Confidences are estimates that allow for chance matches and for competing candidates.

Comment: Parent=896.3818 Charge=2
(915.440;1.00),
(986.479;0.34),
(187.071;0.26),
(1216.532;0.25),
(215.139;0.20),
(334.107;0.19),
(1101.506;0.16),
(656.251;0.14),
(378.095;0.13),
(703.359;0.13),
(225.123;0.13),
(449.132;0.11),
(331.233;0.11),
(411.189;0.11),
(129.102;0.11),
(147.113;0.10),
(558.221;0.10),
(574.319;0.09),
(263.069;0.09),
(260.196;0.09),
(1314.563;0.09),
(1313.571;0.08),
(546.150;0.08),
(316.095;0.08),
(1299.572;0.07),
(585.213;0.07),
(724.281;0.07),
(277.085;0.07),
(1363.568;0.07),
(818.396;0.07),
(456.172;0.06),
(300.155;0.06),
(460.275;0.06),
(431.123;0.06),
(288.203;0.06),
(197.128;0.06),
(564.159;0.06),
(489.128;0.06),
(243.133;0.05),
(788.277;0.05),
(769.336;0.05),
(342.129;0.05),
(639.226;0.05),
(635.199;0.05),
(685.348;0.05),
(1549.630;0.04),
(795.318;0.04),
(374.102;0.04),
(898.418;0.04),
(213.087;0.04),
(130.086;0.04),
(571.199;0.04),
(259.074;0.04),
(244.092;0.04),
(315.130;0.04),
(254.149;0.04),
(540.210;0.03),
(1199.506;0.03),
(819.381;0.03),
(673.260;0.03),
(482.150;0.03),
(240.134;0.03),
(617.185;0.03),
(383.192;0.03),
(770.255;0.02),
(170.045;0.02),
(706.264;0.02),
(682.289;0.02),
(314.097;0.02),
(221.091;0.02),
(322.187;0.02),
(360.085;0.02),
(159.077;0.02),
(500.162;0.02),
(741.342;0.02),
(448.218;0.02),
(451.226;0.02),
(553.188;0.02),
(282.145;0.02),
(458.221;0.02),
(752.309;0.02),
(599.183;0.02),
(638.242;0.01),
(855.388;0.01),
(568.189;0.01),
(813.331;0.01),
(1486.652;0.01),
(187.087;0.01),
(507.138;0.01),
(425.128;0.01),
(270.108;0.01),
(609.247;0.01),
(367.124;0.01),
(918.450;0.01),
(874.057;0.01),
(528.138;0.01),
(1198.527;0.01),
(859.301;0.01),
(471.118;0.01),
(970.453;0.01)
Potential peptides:
- ELGEM[Oxidation]DDAPDENEALK, 0.99
PTMs: oxidation on M5 | Molecular formula: C72H114N18O33S | Share of listed intensity explained: 75% | Backbone bonds with an ion: 13 of 15 | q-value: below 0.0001 | Order not fixed by the main ion series: E1-L2, P9-D10
Peak assignments:
915.440,y8
986.479,y9
187.071,internal GE
1216.532,y11
215.139,a2
334.107,internal GEM[Oxidation]
1101.506,y10
656.251,internal PDENEA
378.095,internal M[Oxidation]DD
703.359,y6
225.123,b2-H2O
449.132,internal GEM[Oxidation]D
331.233,y3
411.189,b4-H2O
129.102,y1-H2O
147.113,y1
558.221,b5-H2O
574.319,y5
263.069,internal M[Oxidation]D
260.196,y2
316.095,internal GEM[Oxidation]-H2O
1299.572,y12-CH4SO
585.213,internal PDENE
277.085,internal EM[Oxidation]
1363.568,y12
456.172,internal PDEN
300.155,b3
460.275,y4
243.133,b2
788.277,b7-H2O
342.129,internal PDE
685.348,y6-H2O
1549.630,y14
898.418,y8-NH3
213.087,internal PD
130.086,y1-NH3
259.074,internal EM[Oxidation]-H2O
244.092,internal EN
315.130,internal NEA
1199.506,y11-NH3
682.289,y12^2+
159.077,internal GE-CO
282.145,b3-H2O
458.221,y8^2+
507.138,internal EM[Oxidation]DD
1198.527,y11-H2O

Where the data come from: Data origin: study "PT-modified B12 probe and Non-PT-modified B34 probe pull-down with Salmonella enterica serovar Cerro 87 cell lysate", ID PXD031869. The sample was prepared from Salmonella enterica subsp. enterica serovar Cerro. Streptavidin bead pull-down with biotinylated DNA probes, SDS-PAGE, in-gel trypsin digestion, Strata X desalting, nano-LC C18 (44 min gradient), Q Exactive HCD MS/MS, Mascot search. The peptides come from proteins digested with trypsin. MS used: Q Exactive.